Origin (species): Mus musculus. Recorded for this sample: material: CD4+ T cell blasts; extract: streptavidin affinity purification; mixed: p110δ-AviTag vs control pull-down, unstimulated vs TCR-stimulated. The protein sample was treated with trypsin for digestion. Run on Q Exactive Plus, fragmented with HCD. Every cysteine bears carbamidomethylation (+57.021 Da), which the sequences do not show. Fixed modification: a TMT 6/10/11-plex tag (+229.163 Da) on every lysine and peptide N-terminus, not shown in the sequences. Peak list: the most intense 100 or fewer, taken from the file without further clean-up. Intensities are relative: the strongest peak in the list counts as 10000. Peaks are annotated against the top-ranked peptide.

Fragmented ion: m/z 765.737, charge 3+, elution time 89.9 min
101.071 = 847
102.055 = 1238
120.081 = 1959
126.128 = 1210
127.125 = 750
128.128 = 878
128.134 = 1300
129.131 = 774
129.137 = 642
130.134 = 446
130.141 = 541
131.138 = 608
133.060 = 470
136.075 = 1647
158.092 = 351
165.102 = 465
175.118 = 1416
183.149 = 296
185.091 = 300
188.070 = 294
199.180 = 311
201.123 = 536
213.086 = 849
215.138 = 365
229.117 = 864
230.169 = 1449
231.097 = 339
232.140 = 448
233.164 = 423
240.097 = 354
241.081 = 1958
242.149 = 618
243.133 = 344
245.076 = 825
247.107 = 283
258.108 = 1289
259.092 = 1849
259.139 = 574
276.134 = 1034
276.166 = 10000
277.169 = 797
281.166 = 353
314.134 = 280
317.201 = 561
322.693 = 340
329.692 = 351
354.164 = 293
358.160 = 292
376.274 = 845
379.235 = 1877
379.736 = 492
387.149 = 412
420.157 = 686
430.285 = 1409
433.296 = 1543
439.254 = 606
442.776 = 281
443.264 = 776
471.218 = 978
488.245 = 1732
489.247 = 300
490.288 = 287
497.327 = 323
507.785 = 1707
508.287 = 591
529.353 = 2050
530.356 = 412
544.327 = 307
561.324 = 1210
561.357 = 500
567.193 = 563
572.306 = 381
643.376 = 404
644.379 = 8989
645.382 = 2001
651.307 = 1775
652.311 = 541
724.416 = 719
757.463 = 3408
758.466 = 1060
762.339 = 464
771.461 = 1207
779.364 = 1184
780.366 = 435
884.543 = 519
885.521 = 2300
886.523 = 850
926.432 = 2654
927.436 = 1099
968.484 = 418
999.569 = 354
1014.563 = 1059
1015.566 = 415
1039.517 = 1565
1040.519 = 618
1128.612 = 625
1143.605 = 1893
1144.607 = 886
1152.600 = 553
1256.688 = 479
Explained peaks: y1 +R = 175.118; y2 +T = 276.166; y4 +PD = 488.245; y5 +Y = 651.307; y6 +Q = 779.364; y7 +F = 926.432; y8 +L = 1039.517; y9 +L = 1152.600; b1 +S = 317.201; b2 +L = 430.285; b3 +V = 529.353; b4 +D = 644.379; b5 +L = 757.463; b6 +Q = 885.521; b7 +E = 1014.563; b8 +E = 1143.605; b9 +L = 1256.688; y1-NH3 = 158.092; y2-NH3 = 259.139; y4-NH3 = 471.218; y6-NH3 = 762.339; internal PD-CO = 185.091; internal DL-CO = 201.123; internal PD = 213.086; internal EL-CO = 215.138; internal DL = 229.117; internal EE-CO = 231.097; internal QE-H2O = 240.097; internal EE-H2O = 241.081; internal LQ = 242.149; internal EL = 243.133; internal QE = 258.108; internal EE = 259.092; internal FQ = 276.134; internal PDT = 314.134; internal QEE = 387.149; imm(Q) = 101.071; imm(E) = 102.055; imm(F) = 120.081; imm(Y) = 136.075; cleaved tag = 230.169; reporter ion = 126.128; reporter ion = 127.125; reporter ion = 128.128; reporter ion = 128.134; reporter ion = 129.131; reporter ion = 129.137; reporter ion = 130.134; reporter ion = 130.141; reporter ion = 131.138; y2 M+1 = 277.169; y4 M+1 = 489.247; b3 M+1 = 530.356; b4 M+1 = 645.382; y5 M+1 = 652.311; b5 M+1 = 758.466; y6 M+1 = 780.366; b6 M+1 = 886.523; y7 M+1 = 927.436; b7 M+1 = 1015.566; y8 M+1 = 1040.519; b8 M+1 = 1144.607
Assignment: SLVDLQEELLFQYPDTR
Reliability: 0.99
Molecular formula: C101[13C]4H164N23[15N]O33
Theoretical neutral mass: 2294.1997 Da
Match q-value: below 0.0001
Protein match: Protein AATF (Aatf, Q9JKX4)
Position in protein: 255-271
Species: Mus musculus
Order taken from the database: P14-D15